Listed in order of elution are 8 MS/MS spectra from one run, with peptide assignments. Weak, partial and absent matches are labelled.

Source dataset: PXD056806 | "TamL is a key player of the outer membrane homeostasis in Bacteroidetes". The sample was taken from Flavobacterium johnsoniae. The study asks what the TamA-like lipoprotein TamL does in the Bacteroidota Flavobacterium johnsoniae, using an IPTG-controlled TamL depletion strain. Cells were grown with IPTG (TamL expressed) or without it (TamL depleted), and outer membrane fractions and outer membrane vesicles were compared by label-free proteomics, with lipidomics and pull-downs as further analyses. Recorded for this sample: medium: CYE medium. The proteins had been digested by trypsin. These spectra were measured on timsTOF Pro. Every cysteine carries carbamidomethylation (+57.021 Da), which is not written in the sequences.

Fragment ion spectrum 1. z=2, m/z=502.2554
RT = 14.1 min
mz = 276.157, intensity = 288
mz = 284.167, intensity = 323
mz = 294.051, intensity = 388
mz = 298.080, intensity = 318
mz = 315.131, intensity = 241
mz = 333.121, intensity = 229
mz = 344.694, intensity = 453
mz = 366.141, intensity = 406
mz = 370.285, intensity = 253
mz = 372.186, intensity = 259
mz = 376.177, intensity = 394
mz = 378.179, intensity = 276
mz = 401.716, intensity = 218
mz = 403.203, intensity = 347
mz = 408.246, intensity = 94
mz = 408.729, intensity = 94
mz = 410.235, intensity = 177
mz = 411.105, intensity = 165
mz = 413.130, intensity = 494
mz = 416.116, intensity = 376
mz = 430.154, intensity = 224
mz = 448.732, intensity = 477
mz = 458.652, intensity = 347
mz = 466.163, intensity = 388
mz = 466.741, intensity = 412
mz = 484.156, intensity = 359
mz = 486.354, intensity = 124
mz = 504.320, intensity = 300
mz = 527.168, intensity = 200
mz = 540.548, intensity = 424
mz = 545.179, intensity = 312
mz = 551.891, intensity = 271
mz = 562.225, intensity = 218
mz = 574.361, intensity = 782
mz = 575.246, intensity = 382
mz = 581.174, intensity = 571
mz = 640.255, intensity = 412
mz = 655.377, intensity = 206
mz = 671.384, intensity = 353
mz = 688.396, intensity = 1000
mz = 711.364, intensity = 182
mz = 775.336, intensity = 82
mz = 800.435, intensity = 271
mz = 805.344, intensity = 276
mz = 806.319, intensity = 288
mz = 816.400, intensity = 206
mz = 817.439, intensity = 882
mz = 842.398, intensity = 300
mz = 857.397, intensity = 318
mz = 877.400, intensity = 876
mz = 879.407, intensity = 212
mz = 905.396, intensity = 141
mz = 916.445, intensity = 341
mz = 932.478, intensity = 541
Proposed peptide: no reliable match

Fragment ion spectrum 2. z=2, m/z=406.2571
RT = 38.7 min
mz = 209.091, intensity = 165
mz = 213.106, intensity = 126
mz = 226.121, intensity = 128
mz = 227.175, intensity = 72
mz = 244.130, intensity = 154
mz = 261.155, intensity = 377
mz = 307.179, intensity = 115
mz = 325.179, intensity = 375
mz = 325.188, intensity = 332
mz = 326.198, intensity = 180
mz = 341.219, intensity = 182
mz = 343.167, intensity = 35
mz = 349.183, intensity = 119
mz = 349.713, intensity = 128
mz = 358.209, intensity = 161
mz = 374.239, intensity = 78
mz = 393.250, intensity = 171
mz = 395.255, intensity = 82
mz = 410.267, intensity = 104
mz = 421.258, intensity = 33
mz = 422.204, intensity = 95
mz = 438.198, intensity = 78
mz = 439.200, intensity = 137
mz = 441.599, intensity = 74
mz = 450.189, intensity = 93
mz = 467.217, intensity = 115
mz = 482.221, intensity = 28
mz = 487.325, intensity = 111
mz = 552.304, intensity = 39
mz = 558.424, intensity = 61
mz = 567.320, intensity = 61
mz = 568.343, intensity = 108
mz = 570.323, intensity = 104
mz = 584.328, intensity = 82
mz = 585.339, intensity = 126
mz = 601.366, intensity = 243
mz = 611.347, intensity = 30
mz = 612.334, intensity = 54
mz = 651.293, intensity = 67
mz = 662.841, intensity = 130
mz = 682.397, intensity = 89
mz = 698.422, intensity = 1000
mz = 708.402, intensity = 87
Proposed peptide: IPNLINK
Estimated confidence: strong, 85%
Bond coverage: 5 of 6
Annotation:
ion	m/z
y2	261.155
y3	374.239
y4	487.325
y5	601.366
y6	698.422
y6^2	349.713
b3	325.188
y2-NH3	244.130
b3-H2O	307.179
internal LI	227.175
internal NLI	341.219

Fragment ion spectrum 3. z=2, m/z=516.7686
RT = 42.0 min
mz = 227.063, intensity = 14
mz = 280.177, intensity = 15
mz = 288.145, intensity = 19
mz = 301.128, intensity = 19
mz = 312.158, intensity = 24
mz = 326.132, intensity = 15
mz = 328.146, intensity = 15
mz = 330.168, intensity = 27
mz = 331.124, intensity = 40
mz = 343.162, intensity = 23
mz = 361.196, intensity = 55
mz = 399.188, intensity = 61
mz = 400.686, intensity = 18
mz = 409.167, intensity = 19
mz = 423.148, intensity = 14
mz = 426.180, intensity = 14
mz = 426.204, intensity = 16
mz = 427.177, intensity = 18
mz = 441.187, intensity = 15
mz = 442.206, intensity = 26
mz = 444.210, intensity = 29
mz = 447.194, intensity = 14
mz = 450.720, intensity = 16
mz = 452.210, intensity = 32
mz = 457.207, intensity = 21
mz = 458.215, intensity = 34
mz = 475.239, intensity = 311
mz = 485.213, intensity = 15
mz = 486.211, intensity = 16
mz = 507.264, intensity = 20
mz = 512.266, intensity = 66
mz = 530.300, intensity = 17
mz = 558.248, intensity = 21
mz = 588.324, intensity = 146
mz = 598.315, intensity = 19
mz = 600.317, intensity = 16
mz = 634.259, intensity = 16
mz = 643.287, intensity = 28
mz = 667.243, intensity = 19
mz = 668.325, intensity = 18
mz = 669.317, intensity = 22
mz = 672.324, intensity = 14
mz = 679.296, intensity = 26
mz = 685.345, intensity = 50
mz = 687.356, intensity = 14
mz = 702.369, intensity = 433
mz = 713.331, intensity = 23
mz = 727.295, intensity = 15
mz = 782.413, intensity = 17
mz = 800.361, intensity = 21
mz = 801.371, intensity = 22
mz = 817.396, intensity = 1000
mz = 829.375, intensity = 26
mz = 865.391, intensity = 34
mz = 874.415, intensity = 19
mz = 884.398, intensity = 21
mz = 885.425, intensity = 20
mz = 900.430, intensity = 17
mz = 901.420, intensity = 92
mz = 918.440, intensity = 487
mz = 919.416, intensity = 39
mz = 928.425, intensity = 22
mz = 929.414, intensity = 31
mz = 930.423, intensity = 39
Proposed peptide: unassigned
Seems to contain ions of: LTDNINWR [z=2] - b3 330.168, y2 361.196, b4 444.210, y3 475.239, y4 588.324, y5 702.369, y6 817.396, y7 918.440

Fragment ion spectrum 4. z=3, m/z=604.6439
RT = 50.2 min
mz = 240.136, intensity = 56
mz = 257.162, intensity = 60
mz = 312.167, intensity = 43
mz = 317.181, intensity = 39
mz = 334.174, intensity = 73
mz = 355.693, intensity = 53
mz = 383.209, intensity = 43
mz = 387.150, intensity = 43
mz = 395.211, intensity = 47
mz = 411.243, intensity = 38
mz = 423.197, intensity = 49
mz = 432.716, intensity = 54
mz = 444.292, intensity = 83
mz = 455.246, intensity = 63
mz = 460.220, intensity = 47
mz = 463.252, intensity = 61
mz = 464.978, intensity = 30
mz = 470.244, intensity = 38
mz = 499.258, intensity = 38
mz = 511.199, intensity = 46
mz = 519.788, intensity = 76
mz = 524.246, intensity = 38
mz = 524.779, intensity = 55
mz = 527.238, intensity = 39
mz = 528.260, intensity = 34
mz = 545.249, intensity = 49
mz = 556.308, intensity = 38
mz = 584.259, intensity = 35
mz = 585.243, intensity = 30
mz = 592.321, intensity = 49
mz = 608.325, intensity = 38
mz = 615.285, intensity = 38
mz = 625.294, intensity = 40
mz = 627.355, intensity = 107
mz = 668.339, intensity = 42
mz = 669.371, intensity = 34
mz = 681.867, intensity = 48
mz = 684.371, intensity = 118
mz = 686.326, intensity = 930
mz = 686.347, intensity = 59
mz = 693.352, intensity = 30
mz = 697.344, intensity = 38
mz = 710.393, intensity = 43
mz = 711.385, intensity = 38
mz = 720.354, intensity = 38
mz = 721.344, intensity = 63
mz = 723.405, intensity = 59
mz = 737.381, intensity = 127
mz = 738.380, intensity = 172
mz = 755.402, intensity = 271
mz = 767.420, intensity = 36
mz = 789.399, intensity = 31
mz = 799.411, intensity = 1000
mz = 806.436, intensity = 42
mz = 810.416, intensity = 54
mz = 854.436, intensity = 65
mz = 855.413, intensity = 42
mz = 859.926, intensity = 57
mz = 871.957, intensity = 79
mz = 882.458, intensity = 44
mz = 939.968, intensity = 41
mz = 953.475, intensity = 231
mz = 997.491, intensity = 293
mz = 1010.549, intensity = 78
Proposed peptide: unidentified

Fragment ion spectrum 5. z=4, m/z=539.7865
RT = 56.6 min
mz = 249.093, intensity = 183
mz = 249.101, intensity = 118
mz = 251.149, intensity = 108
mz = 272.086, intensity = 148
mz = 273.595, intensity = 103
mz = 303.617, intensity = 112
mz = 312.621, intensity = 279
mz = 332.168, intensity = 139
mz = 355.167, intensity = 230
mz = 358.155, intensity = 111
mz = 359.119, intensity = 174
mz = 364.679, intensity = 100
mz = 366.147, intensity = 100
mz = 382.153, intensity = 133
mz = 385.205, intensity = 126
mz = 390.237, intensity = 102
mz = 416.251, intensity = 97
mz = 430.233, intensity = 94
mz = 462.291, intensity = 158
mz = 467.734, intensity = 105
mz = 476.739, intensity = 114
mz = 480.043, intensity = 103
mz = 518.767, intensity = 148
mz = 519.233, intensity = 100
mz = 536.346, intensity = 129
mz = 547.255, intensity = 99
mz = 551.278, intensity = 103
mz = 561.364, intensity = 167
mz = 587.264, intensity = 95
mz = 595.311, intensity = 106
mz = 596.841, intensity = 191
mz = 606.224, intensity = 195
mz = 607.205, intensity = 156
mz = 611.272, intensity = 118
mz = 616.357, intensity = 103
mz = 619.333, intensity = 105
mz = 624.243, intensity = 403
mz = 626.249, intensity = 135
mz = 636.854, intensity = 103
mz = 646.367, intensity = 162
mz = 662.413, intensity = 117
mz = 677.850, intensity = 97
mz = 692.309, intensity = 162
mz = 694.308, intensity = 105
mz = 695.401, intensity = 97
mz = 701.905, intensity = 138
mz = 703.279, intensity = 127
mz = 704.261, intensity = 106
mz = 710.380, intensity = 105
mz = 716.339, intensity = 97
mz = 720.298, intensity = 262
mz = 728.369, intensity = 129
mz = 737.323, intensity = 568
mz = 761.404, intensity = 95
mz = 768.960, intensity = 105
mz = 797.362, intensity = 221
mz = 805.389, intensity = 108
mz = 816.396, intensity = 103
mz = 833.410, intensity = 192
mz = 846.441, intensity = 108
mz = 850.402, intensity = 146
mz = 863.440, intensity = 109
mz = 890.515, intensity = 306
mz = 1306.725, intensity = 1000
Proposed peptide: unidentified

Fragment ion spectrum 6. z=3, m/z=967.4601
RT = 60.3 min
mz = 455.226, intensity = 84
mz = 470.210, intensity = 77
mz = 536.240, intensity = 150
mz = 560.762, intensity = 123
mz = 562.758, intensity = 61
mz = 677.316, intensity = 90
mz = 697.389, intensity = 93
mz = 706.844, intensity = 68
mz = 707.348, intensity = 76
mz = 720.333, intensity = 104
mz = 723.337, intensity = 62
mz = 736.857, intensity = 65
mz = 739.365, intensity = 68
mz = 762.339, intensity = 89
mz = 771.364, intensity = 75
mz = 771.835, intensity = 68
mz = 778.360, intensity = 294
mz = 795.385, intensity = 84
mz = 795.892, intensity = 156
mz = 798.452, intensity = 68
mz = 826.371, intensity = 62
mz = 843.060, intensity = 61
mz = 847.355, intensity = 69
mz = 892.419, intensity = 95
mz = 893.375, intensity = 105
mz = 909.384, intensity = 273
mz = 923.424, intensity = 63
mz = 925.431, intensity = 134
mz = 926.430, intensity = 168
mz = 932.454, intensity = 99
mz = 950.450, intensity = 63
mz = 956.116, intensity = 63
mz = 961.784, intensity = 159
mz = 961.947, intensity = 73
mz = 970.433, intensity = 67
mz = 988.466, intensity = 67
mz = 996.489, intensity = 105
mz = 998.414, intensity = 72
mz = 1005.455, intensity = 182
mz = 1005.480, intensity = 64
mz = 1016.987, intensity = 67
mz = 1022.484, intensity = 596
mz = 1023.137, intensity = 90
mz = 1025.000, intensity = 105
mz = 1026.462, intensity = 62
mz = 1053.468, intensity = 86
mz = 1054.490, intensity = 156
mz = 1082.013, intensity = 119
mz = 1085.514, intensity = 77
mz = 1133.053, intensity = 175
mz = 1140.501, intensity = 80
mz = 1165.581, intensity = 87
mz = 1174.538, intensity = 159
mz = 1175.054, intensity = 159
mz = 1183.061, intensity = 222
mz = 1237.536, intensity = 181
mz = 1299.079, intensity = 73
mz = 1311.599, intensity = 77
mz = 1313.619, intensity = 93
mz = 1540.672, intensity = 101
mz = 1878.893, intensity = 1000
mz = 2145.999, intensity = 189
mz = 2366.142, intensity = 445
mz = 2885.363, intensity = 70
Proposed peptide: no reliable match

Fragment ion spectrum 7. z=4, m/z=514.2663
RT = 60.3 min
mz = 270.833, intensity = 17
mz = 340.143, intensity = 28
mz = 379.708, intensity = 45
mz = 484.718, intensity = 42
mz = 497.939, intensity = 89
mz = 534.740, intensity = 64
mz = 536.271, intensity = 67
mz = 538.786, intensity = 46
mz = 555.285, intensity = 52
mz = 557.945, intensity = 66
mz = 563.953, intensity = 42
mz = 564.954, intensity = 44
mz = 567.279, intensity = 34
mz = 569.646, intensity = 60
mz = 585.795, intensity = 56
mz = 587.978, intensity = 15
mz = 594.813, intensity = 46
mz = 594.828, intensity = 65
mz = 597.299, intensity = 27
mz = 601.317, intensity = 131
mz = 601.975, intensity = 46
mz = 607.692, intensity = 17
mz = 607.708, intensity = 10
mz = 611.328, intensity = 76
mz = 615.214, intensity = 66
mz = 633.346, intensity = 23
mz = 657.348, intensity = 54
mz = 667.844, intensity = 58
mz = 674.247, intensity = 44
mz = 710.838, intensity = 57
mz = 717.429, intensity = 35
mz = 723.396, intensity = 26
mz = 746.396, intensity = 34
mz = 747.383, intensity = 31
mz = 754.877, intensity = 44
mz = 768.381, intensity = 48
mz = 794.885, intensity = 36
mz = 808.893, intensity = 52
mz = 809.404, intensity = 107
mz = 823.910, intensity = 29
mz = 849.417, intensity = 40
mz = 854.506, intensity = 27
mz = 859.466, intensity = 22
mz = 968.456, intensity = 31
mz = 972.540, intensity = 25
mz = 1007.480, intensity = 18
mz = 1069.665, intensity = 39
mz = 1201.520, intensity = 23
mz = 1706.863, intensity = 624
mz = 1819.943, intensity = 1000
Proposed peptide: unidentified

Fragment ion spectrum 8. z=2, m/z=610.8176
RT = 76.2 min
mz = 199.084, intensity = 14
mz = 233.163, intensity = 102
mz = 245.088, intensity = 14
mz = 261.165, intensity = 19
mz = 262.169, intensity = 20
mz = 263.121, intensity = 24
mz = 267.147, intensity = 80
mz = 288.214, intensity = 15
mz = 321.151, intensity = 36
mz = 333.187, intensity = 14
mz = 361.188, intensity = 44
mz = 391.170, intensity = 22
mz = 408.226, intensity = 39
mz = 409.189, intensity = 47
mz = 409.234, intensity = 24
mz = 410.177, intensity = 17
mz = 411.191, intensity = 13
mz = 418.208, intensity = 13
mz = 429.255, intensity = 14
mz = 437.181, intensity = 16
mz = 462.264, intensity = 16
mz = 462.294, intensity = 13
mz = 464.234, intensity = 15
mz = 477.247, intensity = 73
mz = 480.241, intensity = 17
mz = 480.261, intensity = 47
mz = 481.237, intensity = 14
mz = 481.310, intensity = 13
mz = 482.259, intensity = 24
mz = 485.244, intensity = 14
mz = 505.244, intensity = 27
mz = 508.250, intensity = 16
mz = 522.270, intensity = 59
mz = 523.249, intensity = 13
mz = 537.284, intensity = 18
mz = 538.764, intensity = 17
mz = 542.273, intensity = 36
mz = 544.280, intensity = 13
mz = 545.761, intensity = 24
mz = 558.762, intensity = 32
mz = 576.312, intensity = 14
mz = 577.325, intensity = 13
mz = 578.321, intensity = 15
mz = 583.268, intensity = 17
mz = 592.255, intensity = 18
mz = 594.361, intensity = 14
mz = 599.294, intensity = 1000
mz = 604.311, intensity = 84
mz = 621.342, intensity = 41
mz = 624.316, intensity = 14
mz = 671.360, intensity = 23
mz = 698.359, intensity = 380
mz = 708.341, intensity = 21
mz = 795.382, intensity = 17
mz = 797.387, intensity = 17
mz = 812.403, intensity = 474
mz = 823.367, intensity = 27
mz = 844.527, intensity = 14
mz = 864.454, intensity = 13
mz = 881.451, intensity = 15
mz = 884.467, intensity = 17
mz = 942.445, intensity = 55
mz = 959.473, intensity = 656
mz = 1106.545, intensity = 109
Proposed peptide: no reliable match
Seems to contain ions of: LFFNVGGFYR [z=2] - b3 408.226, b4 522.270, y4 542.273, y5 599.294, b5 621.342, y6 698.359, y7 812.403, y8 959.473, y9 1106.545